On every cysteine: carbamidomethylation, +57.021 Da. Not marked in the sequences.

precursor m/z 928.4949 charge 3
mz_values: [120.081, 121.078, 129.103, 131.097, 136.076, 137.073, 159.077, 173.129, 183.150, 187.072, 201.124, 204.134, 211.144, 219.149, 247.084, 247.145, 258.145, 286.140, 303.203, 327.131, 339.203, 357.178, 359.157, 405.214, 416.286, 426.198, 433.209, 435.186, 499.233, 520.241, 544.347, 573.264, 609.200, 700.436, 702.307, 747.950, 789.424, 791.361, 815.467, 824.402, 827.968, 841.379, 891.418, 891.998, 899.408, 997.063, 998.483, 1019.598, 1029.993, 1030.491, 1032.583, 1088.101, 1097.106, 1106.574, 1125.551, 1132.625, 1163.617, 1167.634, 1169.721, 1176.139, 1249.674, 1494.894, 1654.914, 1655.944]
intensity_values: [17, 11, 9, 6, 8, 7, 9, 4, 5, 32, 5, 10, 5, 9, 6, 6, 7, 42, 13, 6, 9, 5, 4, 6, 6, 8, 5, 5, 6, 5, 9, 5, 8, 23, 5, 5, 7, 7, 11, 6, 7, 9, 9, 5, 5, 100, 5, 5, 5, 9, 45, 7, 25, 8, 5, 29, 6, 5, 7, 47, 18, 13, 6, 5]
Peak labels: 120.081 (immonium F); 129.103 (y1-H2O); 159.077 (a2); 183.150 (int PL-CO); 187.072 (b2); 204.134 (y2); 211.144 (int PL); 219.149 (int VF-CO); 247.145 (int VF); 258.145 (a3); 286.140 (b3); 303.203 (y3); 339.203 (int PLQ); 359.157 (int SAEA); 405.214 (a4); 416.286 (y4); 433.209 (b4); 435.186 (int FSAE); 499.233 (int PLQC); 520.241 (b5); 544.347 (y5); 573.264 (b6-H2O); 700.436 (y7); 702.307 (b7-H2O); 747.950 (y14(2+)); 791.361 (b8); 815.467 (y8); 827.968 (y15(2+)); 891.998 (y16(2+)); 997.063 (y18(2+)); 1032.583 (y19(2+)); 1088.101 (y20-H2O(2+)); 1097.106 (y20(2+)); 1132.625 (y21(2+)); 1167.634 (y22-NH3(2+)); 1169.721 (y11); 1176.139 (y22(2+)); 1249.674 (y23(2+)); 1494.894 (y14); 1654.914 (y15); 1655.944 (y15+i)
Potential peptides: {"GEVFSAEAPLQCPLDKLIDGVQIVGK": "confident, 99%"}
Modifications: only the fixed ones; Formula: C124H203N31O39S; Calculated monoisotopic mass: 2782.4575 Da; Intensity explained: 80%; Organism: Arabidopsis thaliana; Measured neutral mass: 2782.463 Da

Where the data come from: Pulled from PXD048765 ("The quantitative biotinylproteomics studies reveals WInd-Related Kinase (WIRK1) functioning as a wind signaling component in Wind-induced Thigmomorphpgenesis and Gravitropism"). Sample species: Arabidopsis thaliana. Experimental condition: material: aerial parts; treatment: wind 4 m/s for 5 min; genotype: MKK1-TurboID transgenic. The spectra were recorded on Orbitrap Fusion Lumos.